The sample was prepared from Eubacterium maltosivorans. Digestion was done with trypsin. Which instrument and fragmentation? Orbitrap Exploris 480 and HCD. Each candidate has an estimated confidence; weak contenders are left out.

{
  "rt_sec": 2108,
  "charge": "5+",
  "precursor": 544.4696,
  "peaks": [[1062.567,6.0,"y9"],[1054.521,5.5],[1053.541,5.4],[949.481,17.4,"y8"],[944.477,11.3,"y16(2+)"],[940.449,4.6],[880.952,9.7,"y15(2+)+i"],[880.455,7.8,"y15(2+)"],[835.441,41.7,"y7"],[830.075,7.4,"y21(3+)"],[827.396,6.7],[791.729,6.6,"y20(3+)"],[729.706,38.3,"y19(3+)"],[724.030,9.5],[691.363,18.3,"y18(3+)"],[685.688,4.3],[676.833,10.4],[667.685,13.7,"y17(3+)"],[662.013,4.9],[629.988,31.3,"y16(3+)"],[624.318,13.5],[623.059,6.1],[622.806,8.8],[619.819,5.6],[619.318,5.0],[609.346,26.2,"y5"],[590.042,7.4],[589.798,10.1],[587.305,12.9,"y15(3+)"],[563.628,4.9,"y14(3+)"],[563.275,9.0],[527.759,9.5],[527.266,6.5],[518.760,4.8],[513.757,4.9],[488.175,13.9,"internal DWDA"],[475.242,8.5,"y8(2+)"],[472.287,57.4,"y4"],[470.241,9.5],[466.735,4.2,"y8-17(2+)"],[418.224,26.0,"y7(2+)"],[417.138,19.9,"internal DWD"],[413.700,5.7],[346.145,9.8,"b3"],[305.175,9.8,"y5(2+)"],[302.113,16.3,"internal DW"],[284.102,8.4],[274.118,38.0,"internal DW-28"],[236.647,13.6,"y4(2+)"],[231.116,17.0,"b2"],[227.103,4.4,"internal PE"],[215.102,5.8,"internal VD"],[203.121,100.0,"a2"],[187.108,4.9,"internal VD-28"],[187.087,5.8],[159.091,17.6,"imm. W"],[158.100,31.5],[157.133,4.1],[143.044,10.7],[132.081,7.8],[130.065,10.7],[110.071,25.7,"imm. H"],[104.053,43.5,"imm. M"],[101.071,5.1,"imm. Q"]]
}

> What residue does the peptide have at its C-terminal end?
Arginine (R).

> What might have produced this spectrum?
MVDWDAIQAFRDHALNPEHPVTR
Match confidence: 99%

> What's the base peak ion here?
At m/z 203.121: a2, corresponding to the first 2 residues (MV), charge 1+, minus CO.